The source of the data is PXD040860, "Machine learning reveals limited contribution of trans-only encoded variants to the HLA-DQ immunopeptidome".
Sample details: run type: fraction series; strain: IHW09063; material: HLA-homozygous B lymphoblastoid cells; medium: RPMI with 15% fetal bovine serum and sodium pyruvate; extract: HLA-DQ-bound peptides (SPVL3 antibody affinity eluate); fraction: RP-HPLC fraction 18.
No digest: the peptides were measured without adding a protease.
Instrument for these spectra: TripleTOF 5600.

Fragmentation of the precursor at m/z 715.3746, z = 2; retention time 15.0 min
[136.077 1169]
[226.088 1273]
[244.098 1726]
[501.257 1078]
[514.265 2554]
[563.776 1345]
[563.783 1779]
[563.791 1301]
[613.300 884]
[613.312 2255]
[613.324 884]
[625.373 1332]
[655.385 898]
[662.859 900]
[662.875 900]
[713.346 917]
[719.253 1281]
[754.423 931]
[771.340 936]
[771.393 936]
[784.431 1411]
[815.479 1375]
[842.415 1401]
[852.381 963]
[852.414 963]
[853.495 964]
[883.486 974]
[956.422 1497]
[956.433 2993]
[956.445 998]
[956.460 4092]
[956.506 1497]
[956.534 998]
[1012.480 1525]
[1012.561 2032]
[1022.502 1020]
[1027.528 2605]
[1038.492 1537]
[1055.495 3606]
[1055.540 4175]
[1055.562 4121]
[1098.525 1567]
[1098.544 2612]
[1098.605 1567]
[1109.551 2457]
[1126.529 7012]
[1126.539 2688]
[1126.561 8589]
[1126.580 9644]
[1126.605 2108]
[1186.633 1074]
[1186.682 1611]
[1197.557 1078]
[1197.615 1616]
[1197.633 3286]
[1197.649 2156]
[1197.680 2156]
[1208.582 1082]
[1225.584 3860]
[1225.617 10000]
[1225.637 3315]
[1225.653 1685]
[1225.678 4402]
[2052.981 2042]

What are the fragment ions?
y8 = 815.48, y11 +EEI = 1186.63, b2 +NE = 244.10, b6 = 771.34, b7 +A = 842.42, b8 +N = 956.45, b9 +V = 1055.50, b10 +A = 1126.54, b10^2 = 563.78, b11 +V = 1225.62, b11^2 = 613.31, b12^2 +V = 662.86, b2-H2O = 226.09, b9-NH3 = 1038.49, b10-NH3 = 1109.55, b11-NH3 = 1208.58, a9 = 1027.53, a10 = 1098.54, a11 = 1197.62

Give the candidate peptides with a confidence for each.
NEEEIRANVAVVS, probability 0.99

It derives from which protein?
Syntenin-1 (SDCBP, O00560), residues 62 to 74.

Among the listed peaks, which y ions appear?
y8 and y11.

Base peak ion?
The peak at m/z 1225.617 belongs to b11, i.e. the first 11 residues (NEEEIRANVAV), charge 1+.